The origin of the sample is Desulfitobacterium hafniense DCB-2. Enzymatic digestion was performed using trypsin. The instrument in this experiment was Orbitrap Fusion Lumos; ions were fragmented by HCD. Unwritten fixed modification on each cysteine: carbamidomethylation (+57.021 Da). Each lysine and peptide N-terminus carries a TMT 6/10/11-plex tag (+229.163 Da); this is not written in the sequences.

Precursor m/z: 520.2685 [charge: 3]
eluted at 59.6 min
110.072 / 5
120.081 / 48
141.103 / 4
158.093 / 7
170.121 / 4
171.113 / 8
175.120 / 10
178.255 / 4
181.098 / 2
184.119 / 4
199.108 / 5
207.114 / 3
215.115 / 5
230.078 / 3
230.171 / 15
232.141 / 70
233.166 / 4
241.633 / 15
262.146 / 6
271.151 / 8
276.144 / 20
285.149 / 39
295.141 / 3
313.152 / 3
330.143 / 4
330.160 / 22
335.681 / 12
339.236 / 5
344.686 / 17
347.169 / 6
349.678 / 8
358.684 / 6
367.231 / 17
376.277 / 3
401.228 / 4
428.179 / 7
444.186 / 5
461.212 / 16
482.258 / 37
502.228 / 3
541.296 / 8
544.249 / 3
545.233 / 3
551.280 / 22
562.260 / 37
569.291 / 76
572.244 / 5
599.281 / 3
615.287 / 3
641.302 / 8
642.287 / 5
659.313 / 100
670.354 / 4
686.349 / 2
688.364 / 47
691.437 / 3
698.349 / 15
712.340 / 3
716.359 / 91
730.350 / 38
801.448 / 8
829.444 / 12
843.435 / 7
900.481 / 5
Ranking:
* HDSFIAPTNDGR | 99%
PTMs: only the fixed ones | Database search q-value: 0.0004
Marked peaks: 110.072 (immonium H), 120.081 (immonium F), 158.093 (y1-NH3), 171.113 (int. PT-CO), 175.120 (y1), 181.098 (int. PT-H2O), 184.119 (b1++), 199.108 (int. PT), 215.115 (y2-NH3), 230.078 (int. ND), 230.171 (tag ion), 232.141 (y2), 241.633 (b2++), 276.144 (b3-H2O++), 285.149 (b3++), 295.141 (int. PTN-H2O), 313.152 (int. PTN), 330.143 (y3-NH3), 330.160 (y6++), 339.236 (a1), 347.169 (y3), 349.678 (b4-H2O++), 358.684 (b4++), 367.231 (b1), 428.179 (int. PTND), 444.186 (y4-NH3), 461.212 (y4), 482.258 (b2), 541.296 (a3), 544.249 (y5-H2O), 545.233 (y5-NH3), 551.280 (b3-H2O), 562.260 (y5), 569.291 (b3), 641.302 (y6-H2O), 642.287 (y6-NH3), 659.313 (y6), 688.364 (a4), 698.349 (b4-H2O), 712.340 (y7-H2O), 716.359 (b4), 730.350 (y7), 801.448 (a5), 829.444 (b5), 843.435 (y8), 900.481 (b6)